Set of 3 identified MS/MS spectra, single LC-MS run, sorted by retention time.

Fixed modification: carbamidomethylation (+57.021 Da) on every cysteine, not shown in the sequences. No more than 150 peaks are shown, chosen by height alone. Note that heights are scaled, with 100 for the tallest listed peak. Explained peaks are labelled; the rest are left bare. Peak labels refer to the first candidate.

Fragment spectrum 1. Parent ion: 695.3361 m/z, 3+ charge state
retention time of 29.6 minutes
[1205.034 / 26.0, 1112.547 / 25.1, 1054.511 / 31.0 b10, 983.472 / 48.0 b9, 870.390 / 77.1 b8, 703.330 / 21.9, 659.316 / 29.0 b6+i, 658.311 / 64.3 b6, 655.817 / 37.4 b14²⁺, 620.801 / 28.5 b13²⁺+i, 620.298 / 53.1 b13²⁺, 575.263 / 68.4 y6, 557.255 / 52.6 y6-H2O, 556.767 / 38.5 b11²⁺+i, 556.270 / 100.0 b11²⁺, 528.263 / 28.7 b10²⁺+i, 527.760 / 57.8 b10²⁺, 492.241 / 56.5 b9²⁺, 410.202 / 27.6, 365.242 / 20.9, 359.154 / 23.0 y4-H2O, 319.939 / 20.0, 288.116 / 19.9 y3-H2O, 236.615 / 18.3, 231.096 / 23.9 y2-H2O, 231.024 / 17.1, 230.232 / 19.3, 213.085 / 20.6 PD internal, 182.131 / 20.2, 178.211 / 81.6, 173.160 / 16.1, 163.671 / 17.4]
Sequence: RAETAEPDLAGAGAAGAPTAGTE
Probability: 90%
Molecular formula: C85H138N26O35 | Backbone bonds with an ion: 8 of 22 | Precursor neutral mass: 2082.986 Da

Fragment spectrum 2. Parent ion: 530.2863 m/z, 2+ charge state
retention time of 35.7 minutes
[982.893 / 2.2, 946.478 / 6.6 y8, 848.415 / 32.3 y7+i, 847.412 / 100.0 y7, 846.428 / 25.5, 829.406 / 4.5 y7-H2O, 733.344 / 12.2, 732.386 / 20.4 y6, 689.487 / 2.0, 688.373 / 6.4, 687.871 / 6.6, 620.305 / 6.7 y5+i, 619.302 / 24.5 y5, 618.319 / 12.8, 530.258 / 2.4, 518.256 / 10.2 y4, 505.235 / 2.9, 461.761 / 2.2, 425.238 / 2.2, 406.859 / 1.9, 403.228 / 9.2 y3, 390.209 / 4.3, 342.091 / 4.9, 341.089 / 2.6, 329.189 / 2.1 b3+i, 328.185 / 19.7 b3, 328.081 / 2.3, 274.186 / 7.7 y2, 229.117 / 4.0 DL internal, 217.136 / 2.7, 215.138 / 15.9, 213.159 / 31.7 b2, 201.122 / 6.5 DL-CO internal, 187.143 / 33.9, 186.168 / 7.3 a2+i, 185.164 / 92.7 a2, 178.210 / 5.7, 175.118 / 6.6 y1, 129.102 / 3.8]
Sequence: LVDLTDEVR
Probability: 99%
Molecular formula: C45H78N12O17 | Backbone bonds with an ion: 8 of 8 | Precursor neutral mass: 1058.558 Da
Another precursor seems to contribute: TLLDIDNTR (2+, m/z 530.78): 215.138 is b2, 390.209 is y3, 505.235 is y4, 618.319 is y5, 733.344 is y6, 846.428 is y7

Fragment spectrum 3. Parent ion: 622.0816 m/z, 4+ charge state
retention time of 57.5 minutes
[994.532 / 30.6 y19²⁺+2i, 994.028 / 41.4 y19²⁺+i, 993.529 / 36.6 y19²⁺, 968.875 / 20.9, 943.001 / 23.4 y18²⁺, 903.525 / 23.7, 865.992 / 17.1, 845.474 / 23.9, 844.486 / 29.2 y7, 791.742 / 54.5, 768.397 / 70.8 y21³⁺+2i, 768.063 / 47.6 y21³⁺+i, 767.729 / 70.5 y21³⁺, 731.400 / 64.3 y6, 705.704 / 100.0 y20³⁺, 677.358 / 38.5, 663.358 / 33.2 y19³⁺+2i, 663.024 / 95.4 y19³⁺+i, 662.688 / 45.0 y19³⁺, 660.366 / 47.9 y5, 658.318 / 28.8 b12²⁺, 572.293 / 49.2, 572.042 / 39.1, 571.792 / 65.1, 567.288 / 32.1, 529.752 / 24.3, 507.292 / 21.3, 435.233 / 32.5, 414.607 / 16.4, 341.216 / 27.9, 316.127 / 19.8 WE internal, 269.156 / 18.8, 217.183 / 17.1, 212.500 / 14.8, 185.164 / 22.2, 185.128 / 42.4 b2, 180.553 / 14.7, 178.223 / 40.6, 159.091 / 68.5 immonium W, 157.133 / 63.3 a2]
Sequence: LAWETSAAERAELAAALADIERK
Probability: 90%
Molecular formula: C108H177N31O36 | Backbone bonds with an ion: 8 of 22 | Precursor neutral mass: 2484.297 Da

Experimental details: The sample was prepared from Mycolicibacterium smegmatis. Recorded for this sample: material: cells; genotype: CarD-FLAG; treatment: anhydrotetracycline induction; dose: 1 ng/mL anhydrotetracycline; time: stationary phase (24 h); medium: Middlebrook 7H9 with 0.2% glycerol and 0.05% Tween 80; extract: anti-FLAG immunoprecipitation eluate. Protein digestion was performed with trypsin. Acquisition: HCD on Orbitrap Fusion Lumos.